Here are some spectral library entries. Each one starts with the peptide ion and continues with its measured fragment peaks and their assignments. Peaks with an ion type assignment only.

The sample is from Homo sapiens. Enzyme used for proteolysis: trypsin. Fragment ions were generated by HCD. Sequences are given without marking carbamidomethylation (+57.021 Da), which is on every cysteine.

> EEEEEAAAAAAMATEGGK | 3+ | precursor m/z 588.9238
115.087	7	int. AA-CO
129.102	6	y1-H2O
130.086	4	y1-NH3
143.082	9	int. AA
147.113	8	y1
204.134	5	y2
214.118	3	int. AAA
241.082	27	b2-H2O
259.092	17	b2
261.157	22	y3
330.130	6	int. EEA
370.126	9	b3-H2O
372.184	5	y4-H2O
388.134	4	b3
390.198	18	y4
491.245	42	y5
562.283	100	y6
628.211	7	b5-H2O
675.316	6	y7-H2O
693.324	85	y7
699.247	18	b6-H2O
746.352	6	y8-H2O
764.361	85	y8
770.292	9	b7-H2O
788.285	27	b7
835.396	41	y9
841.320	15	b8-H2O
859.342	29	b8
912.357	7	b9-H2O
930.375	22	b9
Posterior probability: 99%

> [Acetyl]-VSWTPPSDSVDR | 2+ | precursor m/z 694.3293
114.091	11	a1
158.093	2	y1-NH3
159.092	34	imm W
171.113	2	int. TP-CO
175.119	19	y1
185.092	2	int. PS
199.108	2	int. TP
201.123	10	a2
211.108	22	b2-H2O
229.118	13	b2
260.139	2	int. WT-CO
274.119	2	int. SW
288.133	3	int. WT
379.177	2	y7-H2O(2+)
388.182	11	y7(2+)
397.187	13	b3-H2O
415.197	2	b3
436.708	31	y8(2+)
476.246	14	y4
498.235	4	b4-H2O
591.270	2	y5
678.304	6	y6
775.358	28	y7
854.400	8	y8-H2O
855.383	6	y8-NH3
872.410	100	y8
973.458	23	y9
1141.526	3	y10-H2O
1159.538	12	y10
1246.564	4	y11
Posterior probability: 99%

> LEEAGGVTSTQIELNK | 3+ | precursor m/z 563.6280
101.071	25	imm Q
102.055	31	imm E
129.102	95	y1-H2O
130.086	30	y1-NH3
147.112	60	y1
215.139	100	a2
240.097	33	int. EAG-H2O
243.133	85	b2
244.127	14	y2-NH3
258.108	29	int. EAG
261.155	44	y2
315.166	16	int. GGVT
357.176	16	int. ELN
374.239	32	y3
503.282	39	y4
557.256	21	b6
616.365	52	y5
656.323	17	b7
744.427	22	y6
845.472	26	y7
932.501	22	y8
1016.526	28	y9-NH3
Posterior probability: 99%

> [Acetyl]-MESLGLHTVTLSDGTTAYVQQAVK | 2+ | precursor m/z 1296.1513
246.181	10	y2
317.218	18	y3
372.120	13	b3-H2O
445.278	14	y4
556.313	10	y5-NH3
560.236	56	b5
573.332	17	y5
672.410	33	y6
810.379	13	b7
869.919	15	b17-H2O(2+)
911.427	61	b8
959.995	36	y18(2+)
992.484	43	b9-H2O
1010.493	44	b9
1093.537	16	b10-H2O
1111.536	32	b10
1165.613	48	y11
1206.619	15	b11-H2O
1287.145	40	precursor-H2O(2+)
1287.640	100	precursor-NH3(2+)
1367.683	46	y13
1426.693	21	b13
1480.740	14	y14
1581.815	56	y15
1584.755	14	b15
1680.860	30	y16
1781.923	18	y17
1918.986	18	y18
1919.943	44	b18
Posterior probability: 99%

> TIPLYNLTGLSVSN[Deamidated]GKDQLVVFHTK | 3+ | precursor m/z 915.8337
110.071	9	imm H
120.081	10	imm F
129.102	19	y1-H2O
136.075	20	imm Y
173.129	7	int. LS-CO
183.149	65	int. IP-CO
186.124	6	int. GK
187.144	100	a2
201.123	7	int. LS
211.144	40	int. IP
215.139	23	b2
248.160	11	y2
278.113	14	int. YN
374.206	16	int. PLY
385.219	19	y3
488.249	22	int. PLYN
532.286	19	y4
601.333	19	int. PLYNL
631.357	16	y5
636.356	8	y11(2+)
684.368	6	b6-H2O
702.377	6	b6
730.419	10	y6
737.382	9	y13(2+)
830.436	18	b16(2+)
843.497	7	y7
844.448	8	y23(3+)
966.003	14	y18(2+)
1022.544	8	y19(2+)
1079.559	7	y20(2+)
1086.594	16	y9
1152.091	7	y21-H2O(2+)
1161.107	25	y21(2+)
1266.160	13	y23(2+)
1271.704	19	y11
1386.743	19	y12
1473.776	23	y13
Posterior probability: 99%